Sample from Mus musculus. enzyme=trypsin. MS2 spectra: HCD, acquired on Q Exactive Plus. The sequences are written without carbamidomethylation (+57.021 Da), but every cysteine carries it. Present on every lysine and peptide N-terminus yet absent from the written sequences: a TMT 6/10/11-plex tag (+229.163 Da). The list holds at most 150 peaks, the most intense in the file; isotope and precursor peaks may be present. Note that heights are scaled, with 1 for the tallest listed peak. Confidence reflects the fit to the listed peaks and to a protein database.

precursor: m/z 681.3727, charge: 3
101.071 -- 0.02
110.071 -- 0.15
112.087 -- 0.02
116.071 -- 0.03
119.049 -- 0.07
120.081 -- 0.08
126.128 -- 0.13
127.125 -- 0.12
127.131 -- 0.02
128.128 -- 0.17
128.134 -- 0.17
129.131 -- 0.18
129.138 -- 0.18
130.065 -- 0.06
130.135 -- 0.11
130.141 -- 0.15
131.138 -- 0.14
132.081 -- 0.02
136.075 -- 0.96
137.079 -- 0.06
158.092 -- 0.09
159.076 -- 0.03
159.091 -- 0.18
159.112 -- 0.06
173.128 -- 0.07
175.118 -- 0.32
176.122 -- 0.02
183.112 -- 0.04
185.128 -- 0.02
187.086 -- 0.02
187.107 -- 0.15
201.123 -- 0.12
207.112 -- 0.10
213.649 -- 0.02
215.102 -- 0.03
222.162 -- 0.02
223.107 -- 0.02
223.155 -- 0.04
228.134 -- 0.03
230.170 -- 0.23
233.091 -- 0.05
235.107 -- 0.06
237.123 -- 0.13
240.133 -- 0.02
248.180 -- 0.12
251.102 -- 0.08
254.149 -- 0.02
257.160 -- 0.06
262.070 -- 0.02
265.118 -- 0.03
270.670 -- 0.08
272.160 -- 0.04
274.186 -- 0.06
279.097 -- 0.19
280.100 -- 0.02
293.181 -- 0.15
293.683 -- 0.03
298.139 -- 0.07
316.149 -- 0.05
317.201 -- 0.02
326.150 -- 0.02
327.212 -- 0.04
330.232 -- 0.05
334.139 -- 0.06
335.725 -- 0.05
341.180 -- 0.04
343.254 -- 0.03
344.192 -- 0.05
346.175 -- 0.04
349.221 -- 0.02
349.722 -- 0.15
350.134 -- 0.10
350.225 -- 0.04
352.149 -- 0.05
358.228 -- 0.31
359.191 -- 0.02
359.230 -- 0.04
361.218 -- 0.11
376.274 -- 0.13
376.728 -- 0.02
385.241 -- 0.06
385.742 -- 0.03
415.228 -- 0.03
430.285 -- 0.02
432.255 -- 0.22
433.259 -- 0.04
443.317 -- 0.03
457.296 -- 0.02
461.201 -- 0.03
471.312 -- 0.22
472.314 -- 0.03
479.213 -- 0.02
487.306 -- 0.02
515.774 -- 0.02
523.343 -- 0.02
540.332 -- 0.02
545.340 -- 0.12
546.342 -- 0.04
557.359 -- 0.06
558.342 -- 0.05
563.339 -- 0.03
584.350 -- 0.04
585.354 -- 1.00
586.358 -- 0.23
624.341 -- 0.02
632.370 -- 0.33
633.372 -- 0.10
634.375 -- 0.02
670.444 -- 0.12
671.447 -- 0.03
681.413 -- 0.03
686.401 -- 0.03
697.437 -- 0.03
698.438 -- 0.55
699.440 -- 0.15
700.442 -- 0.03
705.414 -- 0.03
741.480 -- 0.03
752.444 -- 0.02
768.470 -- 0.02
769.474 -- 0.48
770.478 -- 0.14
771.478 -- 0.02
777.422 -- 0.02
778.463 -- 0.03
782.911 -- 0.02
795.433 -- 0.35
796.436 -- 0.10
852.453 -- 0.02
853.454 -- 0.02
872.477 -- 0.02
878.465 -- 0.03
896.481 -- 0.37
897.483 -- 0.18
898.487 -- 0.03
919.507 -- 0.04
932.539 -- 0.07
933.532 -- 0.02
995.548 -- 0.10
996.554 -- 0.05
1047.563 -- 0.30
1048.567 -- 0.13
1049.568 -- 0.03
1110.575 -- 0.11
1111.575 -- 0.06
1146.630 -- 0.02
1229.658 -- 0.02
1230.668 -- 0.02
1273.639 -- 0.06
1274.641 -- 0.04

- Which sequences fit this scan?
  QLNIAYDVTYSLASVR (confidence 99%)

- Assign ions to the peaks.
  - 175.118: y1
- 274.186: y2
- 361.218: y3
- 432.255: y4
- 545.340: y5
- 632.370: y6
- 795.433: y7
- 896.481: y8
- 995.548: y9
- 1110.575: y10
- 1273.639: y11
- 358.228: b1
- 471.312: b2
- 585.354: b3
- 698.438: b4
- 769.474: b5
- 932.539: b6
- 1047.563: b7
- 1146.630: b8
- 158.092: y1-NH3
- 257.160: y2-NH3
- 344.192: y3-NH3
- 415.228: y4-NH3
- 777.422: y7-H2O
- 878.465: y8-H2O
- 752.444: b5-NH3
- 1229.658: b9-H2O
- 330.232: a1
- 443.317: a2
- 557.359: a3
- 670.444: a4
- 741.480: a5
- 159.076: internal-AS
- 159.112: internal-SV-CO
- 173.128: internal-VT-CO
- 183.112: internal-VT-H2O
- 185.128: internal-IA
- 187.107: internal-SV
- 201.123: internal-VT
- 207.112: internal-AY-CO
- 215.102: internal-DV
- 223.107: internal-YS-CO
- 228.134: internal-LN
- 233.091: internal-YS-H2O
- 235.107: internal-AY
- 237.123: internal-TY-CO
- 251.102: internal-YS
- 254.149: internal-SLA-H2O
- 265.118: internal-TY
- 272.160: internal-SLA
- 279.097: internal-YD
- 298.139: internal-DVT-H2O
- 316.149: internal-DVT
- 334.139: internal-TYS-H2O
- 350.134: internal-AYD
- 352.149: internal-TYS
- 359.191: internal-SLAS
- 479.213: internal-YDVT
- 101.071: Imm-Q
- 112.087: Imm-R-NH3
- 136.075: Imm-Y
- 230.170: intact tag
- 126.128: reporter ion
- 127.125: reporter ion
- 127.131: reporter ion
- 128.128: reporter ion
- 128.134: reporter ion
- 129.131: reporter ion
- 129.138: reporter ion
- 130.135: reporter ion
- 130.141: reporter ion
- 131.138: reporter ion
- 137.079: Imm-Y isotope
- 176.122: y1 isotope
- 280.100: internal-YD isotope
- 359.230: b1 isotope
- 433.259: y4 isotope
- 472.314: b2 isotope
- 546.342: y5 isotope
- 586.358: b3 isotope
- 633.372: y6 isotope
- 634.375: y6 2nd isotope
- 671.447: a4 isotope
- 699.440: b4 isotope
- 700.442: b4 2nd isotope
- 770.478: b5 isotope
- 771.478: b5 2nd isotope
- 796.436: y7 isotope
- 897.483: y8 isotope
- 898.487: y8 2nd isotope
- 996.554: y9 isotope
- 1048.567: b7 isotope
- 1049.568: b7 2nd isotope
- 1111.575: y10 isotope
- 1230.668: b9-H2O isotope
- 1274.641: y11 isotope